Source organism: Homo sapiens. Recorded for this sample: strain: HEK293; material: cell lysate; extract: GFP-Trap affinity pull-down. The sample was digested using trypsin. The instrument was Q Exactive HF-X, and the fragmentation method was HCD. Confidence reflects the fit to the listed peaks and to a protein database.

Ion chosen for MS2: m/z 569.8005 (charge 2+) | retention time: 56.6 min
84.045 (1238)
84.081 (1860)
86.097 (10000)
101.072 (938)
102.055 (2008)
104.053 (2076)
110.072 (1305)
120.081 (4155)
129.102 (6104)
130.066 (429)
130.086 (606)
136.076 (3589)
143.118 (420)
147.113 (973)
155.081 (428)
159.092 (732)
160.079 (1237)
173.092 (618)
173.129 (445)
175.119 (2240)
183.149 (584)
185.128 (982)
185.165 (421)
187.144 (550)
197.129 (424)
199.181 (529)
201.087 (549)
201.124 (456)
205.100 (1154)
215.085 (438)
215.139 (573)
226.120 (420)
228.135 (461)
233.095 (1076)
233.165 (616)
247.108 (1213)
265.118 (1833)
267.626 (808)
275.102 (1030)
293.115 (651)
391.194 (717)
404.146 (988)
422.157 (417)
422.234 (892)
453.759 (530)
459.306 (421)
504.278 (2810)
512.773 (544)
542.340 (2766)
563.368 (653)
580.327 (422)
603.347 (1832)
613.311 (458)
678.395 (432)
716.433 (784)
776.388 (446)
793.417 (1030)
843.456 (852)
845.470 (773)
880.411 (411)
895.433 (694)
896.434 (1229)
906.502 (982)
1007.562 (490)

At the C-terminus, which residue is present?
K = lysine.

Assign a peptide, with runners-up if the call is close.
MTLDDFRIK (prob. 99%)

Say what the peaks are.
84.081 = imm. K-NH3, 86.097 = imm. L/I, 104.053 = imm. M, 120.081 = imm. F, 129.102 = y(1)-H2O, 130.086 = y(1)-NH3, 147.113 = y(1), 205.100 = a(2), 215.085 = b(2)-H2O, 233.095 = b(2), 453.759 = y(7)++, 504.278 = y(8)++, 563.368 = y(4), 678.395 = y(5), 776.388 = y(6)-NH3, 793.417 = y(6), 906.502 = y(7), 1007.562 = y(8)

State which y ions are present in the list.
y1, y4, y5, y6, y7 and y8.